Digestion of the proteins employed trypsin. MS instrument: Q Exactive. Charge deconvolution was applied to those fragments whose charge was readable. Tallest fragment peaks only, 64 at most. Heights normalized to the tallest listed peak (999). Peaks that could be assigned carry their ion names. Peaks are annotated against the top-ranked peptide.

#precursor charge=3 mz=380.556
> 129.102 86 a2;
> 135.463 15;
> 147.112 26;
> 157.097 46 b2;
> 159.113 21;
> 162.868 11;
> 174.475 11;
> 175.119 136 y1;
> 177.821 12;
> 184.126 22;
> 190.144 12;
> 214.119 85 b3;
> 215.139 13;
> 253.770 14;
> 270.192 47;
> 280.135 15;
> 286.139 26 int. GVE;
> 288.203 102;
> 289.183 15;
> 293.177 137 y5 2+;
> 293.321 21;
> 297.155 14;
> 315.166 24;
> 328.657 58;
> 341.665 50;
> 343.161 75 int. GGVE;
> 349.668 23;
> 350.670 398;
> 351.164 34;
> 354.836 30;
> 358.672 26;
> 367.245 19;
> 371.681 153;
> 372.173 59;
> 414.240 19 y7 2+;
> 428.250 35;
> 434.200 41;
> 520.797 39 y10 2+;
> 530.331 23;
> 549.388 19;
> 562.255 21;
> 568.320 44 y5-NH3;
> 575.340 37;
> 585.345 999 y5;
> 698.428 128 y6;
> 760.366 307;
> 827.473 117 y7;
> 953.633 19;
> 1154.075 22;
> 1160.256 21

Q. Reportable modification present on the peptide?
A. None.

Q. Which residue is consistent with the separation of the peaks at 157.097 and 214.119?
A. The difference is 57.022, which corresponds to glycine (G), residue mass 57.021.

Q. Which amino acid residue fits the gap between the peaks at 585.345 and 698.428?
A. Observed difference: 113.083. Matching residue: leucine or isoleucine (L/I). Residue mass: 113.084.

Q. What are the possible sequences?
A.
  VGGVEIPANKR [99%]

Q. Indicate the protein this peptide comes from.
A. Small ribosomal subunit protein uS13c (RPS13, P42732), residues 50 to 60; number of other genes with the same peptide: 1.

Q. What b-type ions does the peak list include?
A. b2 and b3.

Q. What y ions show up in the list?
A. y1, y5, y6, y7 and y10.